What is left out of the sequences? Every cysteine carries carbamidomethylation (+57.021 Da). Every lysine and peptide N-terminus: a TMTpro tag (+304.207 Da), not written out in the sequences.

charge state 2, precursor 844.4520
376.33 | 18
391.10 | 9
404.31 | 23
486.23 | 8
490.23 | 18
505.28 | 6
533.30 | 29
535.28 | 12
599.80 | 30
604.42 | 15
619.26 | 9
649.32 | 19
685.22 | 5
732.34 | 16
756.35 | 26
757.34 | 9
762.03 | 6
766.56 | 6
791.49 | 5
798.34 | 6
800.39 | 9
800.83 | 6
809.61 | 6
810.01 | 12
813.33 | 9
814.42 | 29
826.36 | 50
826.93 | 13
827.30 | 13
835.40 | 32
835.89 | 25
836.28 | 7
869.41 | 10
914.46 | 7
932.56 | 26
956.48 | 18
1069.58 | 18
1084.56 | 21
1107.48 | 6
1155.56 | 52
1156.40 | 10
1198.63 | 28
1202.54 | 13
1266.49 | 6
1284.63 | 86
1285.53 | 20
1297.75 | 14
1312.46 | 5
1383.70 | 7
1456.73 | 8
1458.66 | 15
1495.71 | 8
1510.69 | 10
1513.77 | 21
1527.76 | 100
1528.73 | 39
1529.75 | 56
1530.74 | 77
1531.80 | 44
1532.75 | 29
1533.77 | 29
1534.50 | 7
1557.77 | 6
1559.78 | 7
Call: VEAQSLHEVSER
Chance of being right: 99%
Runners-up: none found
Modified residues: only the fixed ones | Formula: C65[13C]7H119N19[15N]2O25 | Bonds covered: 10 of 11 | Organism: Streptomyces formicae | Stretches of unproven order: S10-E11
Annotation: a1+ at 376.33, y3+ at 391.10, b1+ at 404.31, y4+ at 490.23, a2+ at 505.28, b2+ at 533.30, b7++ at 535.28, b8++ at 599.80, b3+ at 604.42, y5+ at 619.26, b9++ at 649.32, b4+ at 732.34, y6+ at 756.35, y6+ isotope at 757.34, a5+ at 791.49, p-H2O++ at 835.40, y7+ at 869.41, b6-H2O+ at 914.46, b6+ at 932.56, y8+ at 956.48, b7+ at 1069.58, y9+ at 1084.56, y10+ at 1155.56, y10+ isotope at 1156.40, b8+ at 1198.63, y11-H2O+ at 1266.49, y11+ at 1284.63, y11+ isotope at 1285.53, b9+ at 1297.75, b11-H2O+ at 1495.71, b11+ at 1513.77

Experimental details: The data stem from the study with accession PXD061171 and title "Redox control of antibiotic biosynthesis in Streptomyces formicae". This one is from Streptomyces formicae. Conditions of this sample: material: whole-cell biomass; medium: SFM agar; time: 5 days growth. Digestion protease: trypsin. The measurements used Orbitrap Eclipse as the mass spectrometer and CID for fragmentation. Fragments were measured at unit resolution, so match them within 0.5 m/z.